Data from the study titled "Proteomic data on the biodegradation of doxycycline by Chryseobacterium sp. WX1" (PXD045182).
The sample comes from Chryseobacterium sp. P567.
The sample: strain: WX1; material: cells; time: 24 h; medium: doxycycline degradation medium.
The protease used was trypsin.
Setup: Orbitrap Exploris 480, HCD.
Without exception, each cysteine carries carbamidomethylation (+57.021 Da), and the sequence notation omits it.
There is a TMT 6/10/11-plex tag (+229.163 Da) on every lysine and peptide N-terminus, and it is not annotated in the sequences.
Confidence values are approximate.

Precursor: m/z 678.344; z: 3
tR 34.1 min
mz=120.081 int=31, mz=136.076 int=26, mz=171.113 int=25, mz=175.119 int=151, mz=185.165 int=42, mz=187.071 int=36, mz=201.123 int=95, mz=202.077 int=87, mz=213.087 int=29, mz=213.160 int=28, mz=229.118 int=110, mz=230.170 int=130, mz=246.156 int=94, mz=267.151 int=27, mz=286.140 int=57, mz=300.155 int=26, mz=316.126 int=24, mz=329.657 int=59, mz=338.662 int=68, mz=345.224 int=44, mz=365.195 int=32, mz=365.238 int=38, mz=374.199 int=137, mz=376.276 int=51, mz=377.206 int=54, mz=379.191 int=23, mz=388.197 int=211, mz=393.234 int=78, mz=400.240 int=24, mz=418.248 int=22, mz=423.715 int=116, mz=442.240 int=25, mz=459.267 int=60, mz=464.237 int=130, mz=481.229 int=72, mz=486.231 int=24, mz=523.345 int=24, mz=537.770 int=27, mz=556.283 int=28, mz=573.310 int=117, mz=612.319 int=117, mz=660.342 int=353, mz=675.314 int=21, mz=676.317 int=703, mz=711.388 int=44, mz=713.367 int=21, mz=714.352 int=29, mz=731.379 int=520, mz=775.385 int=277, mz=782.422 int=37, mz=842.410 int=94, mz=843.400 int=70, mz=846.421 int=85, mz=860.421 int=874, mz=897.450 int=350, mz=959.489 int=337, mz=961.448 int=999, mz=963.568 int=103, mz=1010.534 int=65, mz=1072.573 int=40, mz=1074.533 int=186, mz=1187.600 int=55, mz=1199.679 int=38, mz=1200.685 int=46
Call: M[Oxidation]SPDVADLVEASNNVAR
Probability correct: 0.99
Molecular formula: C81[13C]4H142N23[15N]O31S
Intensity explained: 83%
Cleavages seen: 15 of 16
Observed mass: 2032.010 Da
Order taken from the database: P3-D4
Explained peaks:
| m/z | ion |
|---|---|
| 175.119 | y1 |
| 246.156 | y2 |
| 345.224 | y3 |
| 459.267 | y4 |
| 573.310 | y5 |
| 660.342 | y6 |
| 731.379 | y7 |
| 860.421 | y8 |
| 959.489 | y9 |
| 1072.573 | y10 |
| 1187.600 | y11 |
| 377.206 | b1 |
| 464.237 | b2 |
| 676.317 | b4 |
| 775.385 | b5 |
| 846.421 | b6 |
| 961.448 | b7 |
| 1074.533 | b8 |
| 442.240 | y4-NH3 |
| 556.283 | y5-NH3 |
| 713.367 | y7-H2O |
| 714.352 | y7-NH3 |
| 842.410 | y8-H2O |
| 843.400 | y8-NH3 |
| 400.240 | b2-CH4SO |
| 612.319 | b4-CH4SO |
| 711.388 | b5-CH4SO |
| 782.422 | b6-CH4SO |
| 897.450 | b7-CH4SO |
| 1010.534 | b8-CH4SO |
| 171.113 | VA internal |
| 185.165 | LV-CO internal |
| 187.071 | AD internal |
| 201.123 | DL-CO internal |
| 213.087 | PD internal |
| 213.160 | LV internal |
| 229.118 | DL internal |
| 286.140 | DVA internal |
| 300.155 | ADL internal |
| 316.126 | SNN internal |
| 230.170 | cleaved tag |